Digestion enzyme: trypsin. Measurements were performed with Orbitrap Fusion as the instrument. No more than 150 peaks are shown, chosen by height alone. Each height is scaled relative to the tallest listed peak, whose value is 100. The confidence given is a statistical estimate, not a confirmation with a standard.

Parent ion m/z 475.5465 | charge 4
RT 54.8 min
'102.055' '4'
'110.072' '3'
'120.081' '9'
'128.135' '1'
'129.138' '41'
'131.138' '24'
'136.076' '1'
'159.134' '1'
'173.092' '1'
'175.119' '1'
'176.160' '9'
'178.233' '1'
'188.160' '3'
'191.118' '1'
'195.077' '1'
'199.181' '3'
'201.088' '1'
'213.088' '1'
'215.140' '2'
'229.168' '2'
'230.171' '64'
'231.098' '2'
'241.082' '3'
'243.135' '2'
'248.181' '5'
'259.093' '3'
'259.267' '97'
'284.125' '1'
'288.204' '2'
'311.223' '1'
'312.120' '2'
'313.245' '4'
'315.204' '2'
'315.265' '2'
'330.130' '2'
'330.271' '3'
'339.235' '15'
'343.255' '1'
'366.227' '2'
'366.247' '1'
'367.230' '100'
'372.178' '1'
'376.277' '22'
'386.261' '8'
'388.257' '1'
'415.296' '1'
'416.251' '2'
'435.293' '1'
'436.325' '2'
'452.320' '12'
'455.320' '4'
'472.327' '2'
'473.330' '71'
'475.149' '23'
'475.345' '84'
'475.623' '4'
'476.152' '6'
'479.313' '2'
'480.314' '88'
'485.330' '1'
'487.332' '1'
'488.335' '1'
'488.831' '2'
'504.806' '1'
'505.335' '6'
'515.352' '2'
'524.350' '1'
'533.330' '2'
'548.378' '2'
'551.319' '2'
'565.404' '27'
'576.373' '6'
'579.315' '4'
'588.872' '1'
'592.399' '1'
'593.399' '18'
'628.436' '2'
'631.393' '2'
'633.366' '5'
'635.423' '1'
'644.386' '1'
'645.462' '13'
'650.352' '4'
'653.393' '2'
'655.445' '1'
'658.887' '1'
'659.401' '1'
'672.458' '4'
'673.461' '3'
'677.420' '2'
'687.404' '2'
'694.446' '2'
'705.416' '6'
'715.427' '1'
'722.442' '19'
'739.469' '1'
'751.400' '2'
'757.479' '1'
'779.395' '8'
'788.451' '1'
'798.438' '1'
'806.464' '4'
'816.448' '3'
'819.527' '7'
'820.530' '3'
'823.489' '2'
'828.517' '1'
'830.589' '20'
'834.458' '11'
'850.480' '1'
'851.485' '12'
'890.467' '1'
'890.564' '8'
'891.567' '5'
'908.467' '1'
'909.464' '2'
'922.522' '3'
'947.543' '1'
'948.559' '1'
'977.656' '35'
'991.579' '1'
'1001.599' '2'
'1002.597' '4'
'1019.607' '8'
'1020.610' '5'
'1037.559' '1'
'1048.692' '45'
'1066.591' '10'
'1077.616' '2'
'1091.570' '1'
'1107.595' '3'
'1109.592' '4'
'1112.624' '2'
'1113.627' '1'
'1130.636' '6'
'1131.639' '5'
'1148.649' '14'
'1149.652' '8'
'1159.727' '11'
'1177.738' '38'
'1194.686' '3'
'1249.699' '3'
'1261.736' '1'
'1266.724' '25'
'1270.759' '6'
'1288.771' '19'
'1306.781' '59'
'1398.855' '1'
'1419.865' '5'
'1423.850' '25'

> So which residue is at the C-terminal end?
Lysine (K).

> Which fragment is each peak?
y1	376.277
y2	473.330
y3	830.589
y4	977.656
y5	1048.692
y6	1177.738
y7	1306.781
y8	1419.865
b1	367.230
b2	480.314
b3	593.399
b4	722.442
b5	851.485
b6	922.522
y2-H2O	455.320
y6-H2O	1159.727
y7-H2O	1288.771
b8-NH3 2+	705.416
a1	339.235
a2	452.320
a3	565.404
a4	694.446
a5	823.489
internal EA-CO	173.092
internal EA	201.088
internal IE-CO	215.140
internal EE-CO	231.098
internal EE-H2O	241.082
internal IE	243.135
internal EE	259.093
internal EEA-H2O	312.120
internal EEA	330.130
internal IEE	372.178
internal FK[TMT6plex]	505.335
internal AFK[TMT6plex]	576.373
immonium E	102.055
immonium H	110.072
immonium F	120.081
cleaved tag	230.171
reporter ion	128.135
reporter ion	129.138
reporter ion	131.138

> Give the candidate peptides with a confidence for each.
{"[TMT6plex]-HLIEEAFK[TMT6plex]PK[TMT6plex]": "99%"}

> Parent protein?
DegV domain-containing protein YitS (yitS, P70945), residues 247 to 256.

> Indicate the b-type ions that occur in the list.
b1, b2, b3, b4, b5 and b6.